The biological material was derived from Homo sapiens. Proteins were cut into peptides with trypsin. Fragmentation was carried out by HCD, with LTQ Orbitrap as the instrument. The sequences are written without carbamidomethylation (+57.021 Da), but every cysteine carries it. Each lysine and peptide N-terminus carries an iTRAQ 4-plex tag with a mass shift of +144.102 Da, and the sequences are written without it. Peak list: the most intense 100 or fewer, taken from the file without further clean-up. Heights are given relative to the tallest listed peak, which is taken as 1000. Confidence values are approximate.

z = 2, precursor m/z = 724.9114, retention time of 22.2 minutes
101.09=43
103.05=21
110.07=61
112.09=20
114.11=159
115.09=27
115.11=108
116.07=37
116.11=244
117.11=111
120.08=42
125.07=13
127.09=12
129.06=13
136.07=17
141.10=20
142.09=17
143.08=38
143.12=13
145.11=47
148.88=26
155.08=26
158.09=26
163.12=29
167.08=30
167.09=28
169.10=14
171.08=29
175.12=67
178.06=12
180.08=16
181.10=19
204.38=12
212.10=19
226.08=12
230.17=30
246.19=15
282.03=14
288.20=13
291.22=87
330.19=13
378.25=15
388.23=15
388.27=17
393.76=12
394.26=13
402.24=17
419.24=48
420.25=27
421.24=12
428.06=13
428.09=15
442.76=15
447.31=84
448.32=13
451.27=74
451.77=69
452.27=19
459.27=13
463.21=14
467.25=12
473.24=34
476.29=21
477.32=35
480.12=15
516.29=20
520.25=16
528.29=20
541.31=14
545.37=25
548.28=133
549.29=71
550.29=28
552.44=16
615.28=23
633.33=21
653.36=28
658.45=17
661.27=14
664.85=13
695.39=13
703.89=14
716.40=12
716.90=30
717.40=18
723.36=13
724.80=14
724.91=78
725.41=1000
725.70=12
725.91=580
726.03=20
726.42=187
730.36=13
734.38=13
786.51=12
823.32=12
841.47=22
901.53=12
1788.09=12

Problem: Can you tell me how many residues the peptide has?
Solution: Residue count: 9.

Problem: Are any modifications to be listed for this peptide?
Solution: No, none to report.

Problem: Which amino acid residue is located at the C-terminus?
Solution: Arginine, R.

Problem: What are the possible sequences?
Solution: KQLQDEMLR - confident

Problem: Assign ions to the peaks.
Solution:
175.12 y1
288.20 y2
419.24 y3
548.28 y4
545.37 b2
658.45 b3
786.51 b4
393.76 b4²⁺
901.53 b5
451.27 b5²⁺
158.09 y1-NH3
442.76 b5-NH3²⁺
716.40 prec-NH3²⁺
724.91 prec²⁺
112.09 Imm-R-NH3
145.11 intact tag
114.11 reporter
115.11 reporter
116.11 reporter
117.11 reporter
420.25 y3+i
451.77 b5²⁺+i
452.27 b5²⁺+2i
549.29 y4+i

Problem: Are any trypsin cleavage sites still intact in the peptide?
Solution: 1 (after K1).